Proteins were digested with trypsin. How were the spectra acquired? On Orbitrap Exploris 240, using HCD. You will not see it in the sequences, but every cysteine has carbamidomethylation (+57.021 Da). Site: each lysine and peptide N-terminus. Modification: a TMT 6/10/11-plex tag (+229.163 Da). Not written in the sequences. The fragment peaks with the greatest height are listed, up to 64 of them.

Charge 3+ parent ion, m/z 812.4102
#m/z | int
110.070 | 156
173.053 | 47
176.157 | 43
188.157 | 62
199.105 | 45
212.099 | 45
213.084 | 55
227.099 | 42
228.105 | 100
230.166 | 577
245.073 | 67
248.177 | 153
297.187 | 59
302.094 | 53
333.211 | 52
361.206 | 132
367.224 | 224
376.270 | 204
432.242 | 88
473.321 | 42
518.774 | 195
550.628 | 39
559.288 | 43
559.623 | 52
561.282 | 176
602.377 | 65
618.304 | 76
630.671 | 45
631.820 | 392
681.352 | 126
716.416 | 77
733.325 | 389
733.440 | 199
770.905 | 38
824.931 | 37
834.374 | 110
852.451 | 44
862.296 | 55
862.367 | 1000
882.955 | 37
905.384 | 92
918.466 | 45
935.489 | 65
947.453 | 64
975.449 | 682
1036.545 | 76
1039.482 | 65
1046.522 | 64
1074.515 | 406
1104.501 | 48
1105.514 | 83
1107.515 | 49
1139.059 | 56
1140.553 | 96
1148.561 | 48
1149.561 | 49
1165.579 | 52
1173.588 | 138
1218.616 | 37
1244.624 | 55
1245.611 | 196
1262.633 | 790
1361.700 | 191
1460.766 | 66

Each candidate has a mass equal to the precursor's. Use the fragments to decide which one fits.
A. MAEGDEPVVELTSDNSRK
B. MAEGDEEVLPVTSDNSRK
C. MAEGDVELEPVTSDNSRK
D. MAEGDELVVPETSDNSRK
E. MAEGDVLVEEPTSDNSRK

D. Per candidate, the matched b and y ions number 11 for A, 11 for B, 13 for C, 20 for D and 13 for E.

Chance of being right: 99%
Fragment annotation: 376.270 -> y1 +K, 733.440 -> y4 +NSR, 367.224 -> y4++, 935.489 -> y6 +SD, 1036.545 -> y7 +T, 518.774 -> y7++, 1165.579 -> y8 +E, 1262.633 -> y9 +P, 631.820 -> y9++, 1361.700 -> y10 +V, 681.352 -> y10++, 1460.766 -> y11 +V, 361.206 -> b1 +M, 432.242 -> b2 +A, 561.282 -> b3 +E, 618.304 -> b4 +G, 733.325 -> b5 +D, 862.367 -> b6 +E, 975.449 -> b7 +L, 1074.515 -> b8 +V, 1173.588 -> b9 +V, 602.377 -> y3-NH3, 716.416 -> y4-NH3, 918.466 -> y6-NH3, 1148.561 -> y8-NH3, 1244.624 -> y9-H2O, 1245.611 -> y9-NH3, 333.211 -> a1, 834.374 -> a6, 947.453 -> a7, 1046.522 -> a8, 173.053 -> int(GD), 199.105 -> int(PE-CO), 227.099 -> int(PE), 245.073 -> int(DE), 302.094 -> int(EGD), 230.166 -> cleaved tag, 1149.561 -> y8-NH3 M+1